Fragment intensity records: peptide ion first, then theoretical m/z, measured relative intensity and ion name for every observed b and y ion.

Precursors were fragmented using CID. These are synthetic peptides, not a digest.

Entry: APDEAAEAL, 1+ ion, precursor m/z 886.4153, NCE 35
<pre>
284.124	2.0 b3
413.167	23.0 b4
484.204	25.0 b5
555.241	22.0 b6
603.298	2.0 y6
684.284	84.0 b7
755.321	100.0 b8
815.378	2.0 y8
</pre>

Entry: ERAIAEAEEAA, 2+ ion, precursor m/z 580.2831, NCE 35
<pre>
286.151	2.0 b2
290.135	4.0 y3
357.188	2.0 b3
419.177	5.0 y4
435.719	6.0 b8(2+)
470.272	9.0 b4
490.214	8.0 y5
500.241	48.0 b9(2+)
515.762	6.0 y10(2+)
535.759	100.0 b10(2+)
541.309	9.0 b5
619.257	5.0 y6
670.352	14.0 b6
690.294	6.0 y7
741.389	16.0 b7
803.378	2.0 y8
870.432	15.0 b8
874.415	1.0 y9
999.474	18.0 b9
</pre>

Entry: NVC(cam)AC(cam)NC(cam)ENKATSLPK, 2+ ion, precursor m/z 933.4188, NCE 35
<pre>
357.250	3.0 y3
374.149	7.0 b3
429.756	1.0 y8(2+)
444.282	9.0 y4
445.186	3.0 b4
545.329	13.0 y5
605.217	4.0 b5
616.366	10.0 y6
625.739	3.0 b10(2+)
631.314	2.0 y11(2+)
661.258	4.0 b11(2+)
711.329	4.0 y12(2+)
719.260	3.0 b6
744.461	9.0 y7
746.848	12.0 y13(2+)
755.298	2.0 b13(2+)
811.840	3.0 b14(2+)
826.863	100.0 y14(2+)
858.504	18.0 y8
860.366	3.0 b15(2+)
876.397	15.0 y15(2+)
879.291	9.0 b7
987.547	11.0 y9
1008.333	4.0 b8
1122.376	6.0 b9
1147.578	14.0 y10
1250.471	7.0 b10
1261.620	20.0 y11
1321.508	11.0 b11
1421.651	12.0 y12
1422.556	15.0 b12
1492.688	20.0 y13
1509.588	7.0 b13
1622.672	61.0 b14
1652.719	7.0 y14
</pre>